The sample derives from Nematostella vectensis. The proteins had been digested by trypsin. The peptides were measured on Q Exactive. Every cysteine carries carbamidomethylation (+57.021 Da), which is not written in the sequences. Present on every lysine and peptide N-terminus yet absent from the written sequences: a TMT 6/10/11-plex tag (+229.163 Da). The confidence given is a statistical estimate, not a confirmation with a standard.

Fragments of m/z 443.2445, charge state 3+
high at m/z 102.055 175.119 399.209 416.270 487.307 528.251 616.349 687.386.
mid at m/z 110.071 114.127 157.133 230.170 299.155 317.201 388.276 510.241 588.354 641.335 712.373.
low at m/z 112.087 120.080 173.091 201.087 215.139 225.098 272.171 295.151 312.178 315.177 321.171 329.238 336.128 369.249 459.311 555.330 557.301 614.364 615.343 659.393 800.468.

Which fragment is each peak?
* 102.06 = E immonium
* 110.07 = H immonium
* 112.09 = R-NH3 immonium
* 173.09 = int AE-CO
* 175.12 = y1
* 201.09 = int AE
* 225.10 = int SH
* 230.17 = tag ion
* 295.15 = y2-NH3
* 312.18 = y2
* 317.20 = b1
* 321.17 = y5++
* 388.28 = a2
* 399.21 = y3
* 416.27 = b2
* 459.31 = a3
* 487.31 = b3
* 510.24 = y4-H2O
* 528.25 = y4
* 588.35 = a4
* 616.35 = b4
* 641.34 = y5
* 659.39 = a5
* 687.39 = b5
* 712.37 = y6
* 800.47 = b6

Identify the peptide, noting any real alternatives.
SVAEALESHR
How sure: confident

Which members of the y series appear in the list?
y1, y2, y3, y4, y5 and y6.

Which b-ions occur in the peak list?
b1, b2, b3, b4, b5 and b6.

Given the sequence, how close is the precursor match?
Theory gives m/z 443.2438; the error is then +1.7 ppm.

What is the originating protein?
G-protein coupled receptors family 3 profile domain-containing protein (NEMVEDRAFT_v1g206093, A7S379), residues 111 to 120.